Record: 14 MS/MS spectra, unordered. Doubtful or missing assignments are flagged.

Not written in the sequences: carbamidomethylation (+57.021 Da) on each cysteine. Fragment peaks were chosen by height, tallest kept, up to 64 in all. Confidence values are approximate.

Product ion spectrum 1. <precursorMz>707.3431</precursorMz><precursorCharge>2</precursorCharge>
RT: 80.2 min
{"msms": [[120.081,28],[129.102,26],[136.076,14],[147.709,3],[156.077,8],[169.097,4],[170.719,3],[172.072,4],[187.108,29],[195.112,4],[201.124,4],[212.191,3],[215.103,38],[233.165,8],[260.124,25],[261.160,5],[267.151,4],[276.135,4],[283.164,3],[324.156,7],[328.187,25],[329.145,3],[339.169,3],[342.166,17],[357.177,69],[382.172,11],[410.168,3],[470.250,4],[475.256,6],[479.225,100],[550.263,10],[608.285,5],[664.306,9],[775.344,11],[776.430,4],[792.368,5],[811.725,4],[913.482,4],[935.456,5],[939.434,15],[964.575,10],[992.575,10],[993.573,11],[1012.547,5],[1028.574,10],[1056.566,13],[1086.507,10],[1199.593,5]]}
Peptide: DVIFFQNAPPEH, probability 99%
Interpreted peaks: 120.081 [immonium F]; 156.077 [y1]; 169.097 [int(AP)]; 187.108 [a2]; 195.112 [int(PP)]; 215.103 [b2]; 233.165 [int(IF-CO)]; 261.160 [int(IF)]; 276.135 [int(FQ)]; 324.156 [int(PPE)]; 328.187 [b3]; 382.172 [y3]; 475.256 [b4]; 479.225 [y4]; 550.263 [y5]; 664.306 [y6]; 775.344 [y7-NH3]; 792.368 [y7]; 935.456 [b8]; 939.434 [y8]; 1086.507 [y9]; 1199.593 [y10]

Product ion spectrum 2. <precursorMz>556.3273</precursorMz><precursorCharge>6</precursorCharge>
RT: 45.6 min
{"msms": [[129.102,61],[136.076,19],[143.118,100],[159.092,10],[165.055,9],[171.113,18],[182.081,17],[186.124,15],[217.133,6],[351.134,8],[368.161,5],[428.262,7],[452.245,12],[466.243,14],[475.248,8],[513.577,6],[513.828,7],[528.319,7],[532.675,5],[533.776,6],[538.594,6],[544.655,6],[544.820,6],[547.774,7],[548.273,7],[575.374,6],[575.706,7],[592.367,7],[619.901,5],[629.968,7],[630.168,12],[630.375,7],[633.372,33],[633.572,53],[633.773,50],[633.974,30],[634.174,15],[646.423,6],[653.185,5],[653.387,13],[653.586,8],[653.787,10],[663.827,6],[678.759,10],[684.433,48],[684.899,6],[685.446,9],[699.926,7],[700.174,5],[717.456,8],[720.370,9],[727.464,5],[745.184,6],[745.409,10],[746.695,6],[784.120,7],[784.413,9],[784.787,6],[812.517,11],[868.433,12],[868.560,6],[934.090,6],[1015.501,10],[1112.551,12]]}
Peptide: AVGKNKGLSKGGKKGVKKKIVDPFTRKDWY, probability 90%
Interpreted peaks: 136.076 [immonium Y]; 143.118 [a2]; 159.092 [immonium W]; 171.113 [b2]; 182.081 [y1]; 368.161 [y2]; 428.262 [int(GKNK)]; 547.774 [y8-H2O²⁺]; 548.273 [y8-H2O²⁺ M+1]; 630.375 [int(PFTRK)]; 663.827 [y10²⁺]; 720.370 [y11²⁺]; 784.120 [y20³⁺]; 784.413 [y12²⁺]; 868.433 [y6]; 1015.501 [y7]; 1112.551 [y8]

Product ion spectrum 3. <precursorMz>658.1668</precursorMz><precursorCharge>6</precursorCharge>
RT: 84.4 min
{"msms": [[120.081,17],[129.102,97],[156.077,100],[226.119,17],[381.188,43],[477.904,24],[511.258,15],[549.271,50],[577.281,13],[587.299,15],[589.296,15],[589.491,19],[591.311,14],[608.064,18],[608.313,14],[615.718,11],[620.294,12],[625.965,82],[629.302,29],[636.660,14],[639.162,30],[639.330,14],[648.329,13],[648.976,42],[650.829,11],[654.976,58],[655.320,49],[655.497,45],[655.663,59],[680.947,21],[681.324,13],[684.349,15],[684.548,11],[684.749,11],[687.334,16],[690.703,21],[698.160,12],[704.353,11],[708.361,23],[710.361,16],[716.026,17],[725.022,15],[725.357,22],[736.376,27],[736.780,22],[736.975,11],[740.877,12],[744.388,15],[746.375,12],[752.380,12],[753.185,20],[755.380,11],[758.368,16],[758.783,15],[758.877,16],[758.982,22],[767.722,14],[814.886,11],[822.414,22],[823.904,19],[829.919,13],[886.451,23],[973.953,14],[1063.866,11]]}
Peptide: DERGTKRRSSEEVDTESPLKKLCQEVEKTFPQH, probability 90%
Interpreted peaks: 120.081 [immonium F]; 156.077 [y1]; 381.188 [y3]; 477.904 [b12³⁺]; 549.271 [b14³⁺]; 591.311 [y14³⁺]; 625.965 [b16³⁺]; 629.302 [y5]; 654.976 [b17³⁺]; 725.022 [b19³⁺]; 725.357 [b19³⁺ M+1]; 758.368 [y12²⁺]; 767.722 [b20³⁺]; 814.886 [b14-NH3²⁺]; 822.414 [y13²⁺]; 886.451 [y7]

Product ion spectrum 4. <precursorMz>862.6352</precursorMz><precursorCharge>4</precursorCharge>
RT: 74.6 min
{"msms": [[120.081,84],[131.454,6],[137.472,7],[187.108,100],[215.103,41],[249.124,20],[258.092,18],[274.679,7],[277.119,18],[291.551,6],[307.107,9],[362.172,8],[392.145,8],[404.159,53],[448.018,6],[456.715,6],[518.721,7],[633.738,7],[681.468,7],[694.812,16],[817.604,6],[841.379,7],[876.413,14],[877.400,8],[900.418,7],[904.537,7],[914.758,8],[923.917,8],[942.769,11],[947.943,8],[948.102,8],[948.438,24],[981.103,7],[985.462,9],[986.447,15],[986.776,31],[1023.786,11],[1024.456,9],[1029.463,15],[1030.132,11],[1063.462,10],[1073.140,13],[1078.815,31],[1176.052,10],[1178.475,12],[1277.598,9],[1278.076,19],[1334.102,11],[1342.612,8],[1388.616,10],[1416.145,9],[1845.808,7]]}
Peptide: DVFEDTDFEGPHYRITHPLDNSSENKPCQ, probability 90%
Interpreted peaks: 120.081 [immonium F]; 187.108 [a2]; 215.103 [b2]; 249.124 [int(FE-CO)]; 258.092 [int(PC)]; 277.119 [int(FE)]; 307.107 [y2]; 362.172 [b3]; 392.145 [int(FED)]; 404.159 [y3]; 694.812 [y12²⁺]; 948.102 [y24³⁺]; 948.438 [y24³⁺ M+1]; 986.447 [y25³⁺]; 986.776 [y25³⁺ M+1]; 1029.463 [y26³⁺]; 1063.462 [y9]; 1178.475 [y10]; 1388.616 [y12]

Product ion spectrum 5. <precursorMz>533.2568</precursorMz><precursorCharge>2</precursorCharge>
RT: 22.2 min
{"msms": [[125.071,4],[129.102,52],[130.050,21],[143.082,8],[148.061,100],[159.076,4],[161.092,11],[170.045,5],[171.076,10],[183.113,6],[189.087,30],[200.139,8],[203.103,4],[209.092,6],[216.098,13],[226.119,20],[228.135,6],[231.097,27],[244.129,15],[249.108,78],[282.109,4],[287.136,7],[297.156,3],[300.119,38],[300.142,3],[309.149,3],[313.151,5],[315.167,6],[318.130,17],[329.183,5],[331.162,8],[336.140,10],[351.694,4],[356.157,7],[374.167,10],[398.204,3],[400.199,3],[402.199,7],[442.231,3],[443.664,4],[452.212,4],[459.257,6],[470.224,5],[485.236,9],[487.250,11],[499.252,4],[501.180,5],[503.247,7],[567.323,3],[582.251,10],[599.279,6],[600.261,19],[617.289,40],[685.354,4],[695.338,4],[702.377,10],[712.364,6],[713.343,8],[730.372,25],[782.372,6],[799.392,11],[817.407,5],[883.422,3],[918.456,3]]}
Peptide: DKSATNISTE, probability 99%
Interpreted peaks: 130.050 [y1-H2O]; 148.061 [y1]; 159.076 [int(SA)]; 161.092 [int(ST-CO)]; 171.076 [int(ST-H2O)]; 189.087 [int(ST)]; 200.139 [int(NI-CO)]; 216.098 [int(TN)]; 226.119 [b2-H2O]; 228.135 [int(NI)]; 231.097 [y2-H2O]; 244.129 [b2]; 249.108 [y2]; 287.136 [int(ATN)]; 297.156 [int(NIS-H2O)]; 300.142 [b6-H2O²⁺]; 309.149 [b6²⁺]; 313.151 [b3-H2O]; 315.167 [int(NIS)]; 318.130 [y3-H2O]; 329.183 [int(TNI)]; 331.162 [b3]; 336.140 [y3]; 374.167 [int(SATN)]; 400.199 [b8-H2O²⁺]; 402.199 [b4]; 485.236 [b5-H2O]; 503.247 [b5]; 599.279 [b6-H2O]; 600.261 [b6-NH3]; 617.289 [b6]; 702.377 [a7]; 712.364 [b7-H2O]; 713.343 [b7-NH3]; 730.372 [b7]; 799.392 [b8-H2O]; 817.407 [b8]; 918.456 [b9]

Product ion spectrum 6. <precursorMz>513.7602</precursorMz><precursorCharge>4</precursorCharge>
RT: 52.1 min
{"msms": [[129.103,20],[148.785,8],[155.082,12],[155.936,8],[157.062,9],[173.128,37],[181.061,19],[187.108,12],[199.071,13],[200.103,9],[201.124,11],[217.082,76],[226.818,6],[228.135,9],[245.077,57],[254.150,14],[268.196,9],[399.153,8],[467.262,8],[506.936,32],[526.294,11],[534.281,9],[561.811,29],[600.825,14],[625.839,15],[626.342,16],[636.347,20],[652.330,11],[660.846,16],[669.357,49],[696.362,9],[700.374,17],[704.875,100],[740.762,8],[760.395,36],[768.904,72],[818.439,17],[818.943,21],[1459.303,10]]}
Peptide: DEATVQASQAALERARAQH, probability 90%
Interpreted peaks: 173.128 [int(TV-CO)]; 200.103 [int(QA)]; 201.124 [int(TV)]; 217.082 [a2]; 228.135 [int(VQ)]; 245.077 [b2]; 399.153 [b4-H2O]; 526.294 [y9²⁺]; 561.811 [y10²⁺]; 625.839 [y11²⁺]; 626.342 [y11²⁺ M+1]; 660.846 [y12-NH3²⁺]; 669.357 [y12²⁺]; 696.362 [y13-NH3²⁺]; 704.875 [y13²⁺]; 760.395 [y14-NH3²⁺]; 768.904 [y14²⁺]; 818.439 [y15²⁺]; 818.943 [y15²⁺ M+1]

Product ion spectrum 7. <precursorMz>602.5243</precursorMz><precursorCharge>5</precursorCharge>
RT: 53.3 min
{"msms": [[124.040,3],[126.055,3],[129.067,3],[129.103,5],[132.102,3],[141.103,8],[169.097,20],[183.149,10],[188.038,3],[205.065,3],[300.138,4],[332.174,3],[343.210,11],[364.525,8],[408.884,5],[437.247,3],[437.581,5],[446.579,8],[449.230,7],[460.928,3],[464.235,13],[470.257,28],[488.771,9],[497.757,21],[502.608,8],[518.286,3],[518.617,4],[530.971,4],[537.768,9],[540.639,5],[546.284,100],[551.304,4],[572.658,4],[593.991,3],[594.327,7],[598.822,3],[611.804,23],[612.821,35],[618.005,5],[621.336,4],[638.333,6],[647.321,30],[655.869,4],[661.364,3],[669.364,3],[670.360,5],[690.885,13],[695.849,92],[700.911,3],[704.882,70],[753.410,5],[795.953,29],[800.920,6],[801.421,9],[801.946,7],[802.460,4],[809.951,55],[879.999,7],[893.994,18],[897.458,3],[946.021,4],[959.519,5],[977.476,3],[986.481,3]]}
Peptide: DKEHRAPRPHLAPLPAMPPPPERRQD, probability 90%
Interpreted peaks: 141.103 [int(AP-CO)]; 169.097 [int(AP)]; 300.138 [int(PAM)]; 332.174 [y8³⁺]; 364.525 [y9³⁺]; 408.884 [b10³⁺]; 446.579 [b11³⁺]; 449.230 [y7²⁺]; 464.235 [y12³⁺]; 470.257 [b12³⁺]; 497.757 [y8²⁺]; 502.608 [b13³⁺]; 537.768 [y9-NH3²⁺]; 546.284 [y9²⁺]; 551.304 [int(KEHR)]; 572.658 [b15³⁺]; 611.804 [y10²⁺]; 612.821 [b10²⁺]; 647.321 [y11²⁺]; 669.364 [b11²⁺]; 695.849 [y12²⁺]; 704.882 [b12²⁺]; 753.410 [b13²⁺]; 800.920 [y14²⁺]; 801.421 [y14²⁺ M+1]; 809.951 [b14²⁺]; 893.994 [b16²⁺]; 897.458 [y7]; 959.519 [b17²⁺]; 977.476 [y8-NH3]

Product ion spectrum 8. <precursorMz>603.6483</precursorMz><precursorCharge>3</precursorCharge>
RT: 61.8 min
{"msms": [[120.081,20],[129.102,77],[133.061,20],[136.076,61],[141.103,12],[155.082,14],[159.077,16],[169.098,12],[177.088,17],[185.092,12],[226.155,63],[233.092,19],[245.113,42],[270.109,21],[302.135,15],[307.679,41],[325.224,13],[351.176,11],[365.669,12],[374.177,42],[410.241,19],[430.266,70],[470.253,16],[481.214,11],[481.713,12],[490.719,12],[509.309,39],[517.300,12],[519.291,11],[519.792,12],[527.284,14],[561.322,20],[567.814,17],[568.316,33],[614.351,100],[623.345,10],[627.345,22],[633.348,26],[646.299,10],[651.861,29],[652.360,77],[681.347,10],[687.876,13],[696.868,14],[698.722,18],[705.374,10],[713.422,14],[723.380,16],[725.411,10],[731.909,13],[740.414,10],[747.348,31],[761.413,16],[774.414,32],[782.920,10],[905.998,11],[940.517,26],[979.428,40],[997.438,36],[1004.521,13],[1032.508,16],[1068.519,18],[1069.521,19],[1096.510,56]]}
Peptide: DRIM[+15.9949]NTYSVVPSPKVS, probability 90%
Interpreted peaks: 136.076 [immonium Y]; 307.679 [y6²⁺]; 325.224 [int(PKV)]; 374.177 [b6²⁺]; 410.241 [int(PSPK)]; 430.266 [y4]; 509.309 [int(PSPKV)]; 517.300 [y5]; 614.351 [y6]; 646.299 [b5]; 713.422 [y7]; 747.348 [b6]; 979.428 [b8-H2O]; 997.438 [b8]; 1032.508 [b9-CH4SO]; 1068.519 [a9]; 1069.521 [a9 M+1]; 1096.510 [b9]

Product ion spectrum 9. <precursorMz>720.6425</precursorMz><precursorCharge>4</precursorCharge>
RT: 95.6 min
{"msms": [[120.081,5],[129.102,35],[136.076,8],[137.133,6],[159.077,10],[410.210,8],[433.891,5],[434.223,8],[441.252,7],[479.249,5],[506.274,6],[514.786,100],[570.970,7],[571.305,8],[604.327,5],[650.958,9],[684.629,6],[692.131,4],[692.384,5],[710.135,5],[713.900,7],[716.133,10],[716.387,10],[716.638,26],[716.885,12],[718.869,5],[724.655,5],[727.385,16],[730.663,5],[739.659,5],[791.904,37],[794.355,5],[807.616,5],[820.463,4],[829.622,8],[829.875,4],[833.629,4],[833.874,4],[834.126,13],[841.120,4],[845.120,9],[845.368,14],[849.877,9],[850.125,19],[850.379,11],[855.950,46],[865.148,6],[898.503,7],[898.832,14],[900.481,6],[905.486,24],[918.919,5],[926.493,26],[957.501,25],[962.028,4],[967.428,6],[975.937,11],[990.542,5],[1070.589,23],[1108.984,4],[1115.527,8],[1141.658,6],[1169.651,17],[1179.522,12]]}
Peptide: DATLRELTGLVKEVNPDTRRKGTYF, probability 90%
Interpreted peaks: 120.081 [immonium F]; 136.076 [immonium Y]; 159.077 [a2]; 506.274 [y8-NH3²⁺]; 514.786 [y8²⁺]; 570.970 [y14³⁺]; 571.305 [y14³⁺ M+1]; 713.900 [b13²⁺]; 716.133 [p-H2O⁴⁺]; 716.387 [p-NH3⁴⁺]; 716.638 [p-NH3⁴⁺ M+1]; 716.885 [p-NH3⁴⁺ M+2]; 718.869 [y12-NH3²⁺]; 727.385 [y12²⁺]; 791.904 [y13²⁺]; 820.463 [b15²⁺]; 855.950 [y14²⁺]; 898.503 [y23³⁺]; 898.832 [y23³⁺ M+1]; 900.481 [b8]; 905.486 [y15²⁺]; 926.493 [b17²⁺]; 957.501 [b9]; 962.028 [y16²⁺]; 990.542 [y17²⁺]; 1070.589 [b10]; 1141.658 [a11]; 1169.651 [b11]

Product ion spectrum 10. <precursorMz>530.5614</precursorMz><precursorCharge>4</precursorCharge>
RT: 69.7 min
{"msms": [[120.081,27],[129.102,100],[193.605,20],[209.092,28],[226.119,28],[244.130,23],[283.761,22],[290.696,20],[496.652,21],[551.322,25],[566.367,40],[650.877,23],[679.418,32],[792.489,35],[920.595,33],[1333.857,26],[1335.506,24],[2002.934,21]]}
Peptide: DKFKNEINPIKIKVFGTK, probability 90%
Interpreted peaks: 120.081 [immonium F]; 129.102 [y1-H2O]; 226.119 [b2-H2O]; 244.130 [b2]; 551.322 [y5]; 679.418 [y6]; 920.595 [y8]

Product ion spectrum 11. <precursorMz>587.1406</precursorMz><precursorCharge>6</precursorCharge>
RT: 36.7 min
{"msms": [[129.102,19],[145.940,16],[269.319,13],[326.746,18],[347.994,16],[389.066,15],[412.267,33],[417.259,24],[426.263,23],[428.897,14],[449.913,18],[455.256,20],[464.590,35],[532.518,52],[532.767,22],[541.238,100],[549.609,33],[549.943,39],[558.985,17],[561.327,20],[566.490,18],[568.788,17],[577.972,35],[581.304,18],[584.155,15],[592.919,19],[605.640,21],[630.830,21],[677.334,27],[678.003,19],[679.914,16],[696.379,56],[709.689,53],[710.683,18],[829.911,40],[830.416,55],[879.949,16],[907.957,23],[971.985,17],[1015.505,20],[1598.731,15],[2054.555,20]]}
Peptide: DGRPDKRKSHTLPSQGVSSSHDRPTLSESRTV, probability 60%
Interpreted peaks: 464.590 [b12³⁺]; 541.238 [b5]; 605.640 [y17³⁺]; 630.830 [y11²⁺]; 677.334 [y19³⁺]; 696.379 [b12²⁺]; 709.689 [y20³⁺]; 829.911 [y15²⁺]; 830.416 [y15²⁺ M+1]; 907.957 [y17²⁺]; 971.985 [y18²⁺]; 1015.505 [y19²⁺]

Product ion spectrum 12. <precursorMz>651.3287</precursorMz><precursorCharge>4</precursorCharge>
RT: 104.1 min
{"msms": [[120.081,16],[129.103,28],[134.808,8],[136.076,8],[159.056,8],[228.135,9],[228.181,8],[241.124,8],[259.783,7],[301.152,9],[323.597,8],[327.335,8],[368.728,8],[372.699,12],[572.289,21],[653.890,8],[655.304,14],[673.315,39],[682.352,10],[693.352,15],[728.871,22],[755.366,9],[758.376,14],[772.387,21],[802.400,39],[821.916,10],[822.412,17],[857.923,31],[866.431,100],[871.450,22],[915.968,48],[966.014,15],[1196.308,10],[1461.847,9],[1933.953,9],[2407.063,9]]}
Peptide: DDKINSVVQFANRLVEERHFDA, probability 90%
Interpreted peaks: 120.081 [immonium F]; 228.135 [int(IN)]; 301.152 [int(NSV)]; 655.304 [b6-H2O]; 673.315 [b6]; 693.352 [y11²⁺]; 728.871 [y12²⁺]; 755.366 [b7-NH3]; 772.387 [b7]; 802.400 [y13²⁺]; 857.923 [y14-NH3²⁺]; 866.431 [y14²⁺]; 871.450 [b8]; 915.968 [y15²⁺]

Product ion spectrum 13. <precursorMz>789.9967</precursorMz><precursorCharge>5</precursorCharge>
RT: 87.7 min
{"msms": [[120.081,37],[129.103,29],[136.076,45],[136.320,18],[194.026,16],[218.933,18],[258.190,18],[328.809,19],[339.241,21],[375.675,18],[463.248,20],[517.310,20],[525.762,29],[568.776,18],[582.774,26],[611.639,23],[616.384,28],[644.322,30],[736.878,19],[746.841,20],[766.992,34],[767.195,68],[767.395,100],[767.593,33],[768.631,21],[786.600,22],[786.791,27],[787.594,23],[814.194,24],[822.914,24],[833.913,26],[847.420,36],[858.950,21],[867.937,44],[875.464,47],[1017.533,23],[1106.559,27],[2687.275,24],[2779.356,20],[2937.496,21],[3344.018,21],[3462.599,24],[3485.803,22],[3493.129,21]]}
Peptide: DPQKRGSEEHPVINFPLATHFSYKYESGDVLQRT, probability 60%
Interpreted peaks: 120.081 [immonium F]; 136.076 [immonium Y]; 517.310 [y4]; 582.774 [b10²⁺]; 616.384 [y5]; 644.322 [y16³⁺]; 766.992 [y33⁵⁺]; 767.195 [y33⁵⁺ M+1]; 767.395 [y33⁵⁺ M+2]; 767.593 [y33⁵⁺ M+3]; 786.600 [p-NH3⁵⁺]; 867.937 [b15²⁺]; 875.464 [y8]; 1106.559 [y19²⁺]; 2779.356 [b24]

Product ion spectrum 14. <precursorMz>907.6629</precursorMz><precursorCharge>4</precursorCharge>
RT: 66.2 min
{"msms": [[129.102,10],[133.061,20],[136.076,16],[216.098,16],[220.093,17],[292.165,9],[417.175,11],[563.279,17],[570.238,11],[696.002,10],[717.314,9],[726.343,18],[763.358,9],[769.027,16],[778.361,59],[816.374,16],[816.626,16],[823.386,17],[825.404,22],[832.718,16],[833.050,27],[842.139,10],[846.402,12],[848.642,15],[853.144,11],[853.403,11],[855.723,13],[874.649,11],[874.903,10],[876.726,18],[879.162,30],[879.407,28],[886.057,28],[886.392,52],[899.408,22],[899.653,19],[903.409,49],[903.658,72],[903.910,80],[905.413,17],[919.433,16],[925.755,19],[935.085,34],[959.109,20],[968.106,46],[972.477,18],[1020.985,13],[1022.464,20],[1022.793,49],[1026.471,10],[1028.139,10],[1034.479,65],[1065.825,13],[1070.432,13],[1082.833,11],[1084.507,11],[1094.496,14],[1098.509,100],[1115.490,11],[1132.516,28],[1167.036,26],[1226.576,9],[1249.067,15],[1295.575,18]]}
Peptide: DMHANRSEELRQQLETEQHYCFVYKSQSN, probability 90%
Interpreted peaks: 133.061 [y1]; 136.076 [immonium Y]; 216.098 [int(SQ)]; 220.093 [y2]; 292.165 [int(YK)]; 417.175 [y4-H2O]; 563.279 [y5]; 570.238 [int(YCFV)]; 726.343 [y6]; 778.361 [b19³⁺]; 825.404 [y7]; 832.718 [b20³⁺]; 833.050 [b20³⁺ M+1]; 846.402 [b14-NH3²⁺]; 853.403 [y20³⁺]; 886.057 [b21³⁺]; 886.392 [b21³⁺ M+1]; 903.409 [p-NH3⁴⁺]; 903.658 [p-NH3⁴⁺ M+1]; 903.910 [p-NH3⁴⁺ M+2]; 919.433 [b15²⁺]; 935.085 [b22³⁺]; 968.106 [b23³⁺]; 972.477 [y8]; 1022.464 [b24³⁺]; 1022.793 [b24³⁺ M+1]; 1034.479 [b17²⁺]; 1070.432 [b9]; 1098.509 [b18²⁺]; 1115.490 [y9-NH3]; 1132.516 [y9]; 1167.036 [b19²⁺]; 1295.575 [y10]

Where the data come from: Species sampled: Trichoplusia ni. The digestion used Asp-N. Fragmentation: HCD; instrument: Orbitrap Exploris 480.